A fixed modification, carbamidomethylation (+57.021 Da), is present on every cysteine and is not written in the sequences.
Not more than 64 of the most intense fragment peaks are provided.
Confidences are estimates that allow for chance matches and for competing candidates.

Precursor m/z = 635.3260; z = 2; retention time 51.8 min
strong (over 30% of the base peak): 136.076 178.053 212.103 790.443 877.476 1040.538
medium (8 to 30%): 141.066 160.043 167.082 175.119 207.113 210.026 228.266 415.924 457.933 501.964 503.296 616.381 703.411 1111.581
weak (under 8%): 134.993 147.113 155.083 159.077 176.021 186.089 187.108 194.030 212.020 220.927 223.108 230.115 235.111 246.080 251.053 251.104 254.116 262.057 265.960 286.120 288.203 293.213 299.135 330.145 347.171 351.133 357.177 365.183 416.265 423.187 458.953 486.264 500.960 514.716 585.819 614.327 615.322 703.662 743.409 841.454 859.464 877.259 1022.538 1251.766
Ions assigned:
- y1+ +R, 175.119
- y2+ +L, 288.203
- y3+ +Q, 416.265
- y4+ +S, 503.296
- y5+ +I, 616.381
- y6+ +S, 703.411
- y7+ +S, 790.443
- y8+ +S, 877.476
- y9+ +Y, 1040.538
- y10+ +A, 1111.581
- b2+ +GT, 159.077
- b3+ +A, 230.115
- y4-NH3+, 486.264
- y8-H2O+, 859.464
- y9-H2O+, 1022.538
- b2-H2O+, 141.066
- b3-H2O+, 212.103
- int AY-CO, 207.113
- int YS-CO, 223.108
- int AY, 235.111
- int YS, 251.104
- int TAYS, 423.187
- imm(Y), 136.076
Suggested sequence: GTAYSSSISQLR (confidence 99%)
Modified residues: none
Calculated mass: 1268.6361 Da
Matched intensity: 63%
Cleavages seen: 10 of 11
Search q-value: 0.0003
Measured neutral mass: 1268.637 Da
Residues whose order the peaks leave open: G1-T2

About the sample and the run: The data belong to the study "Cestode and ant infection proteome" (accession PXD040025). organism=Temnothorax nylanderi. Digest: trypsin. Instrument used: Q Exactive HF. Fragmentation used: HCD.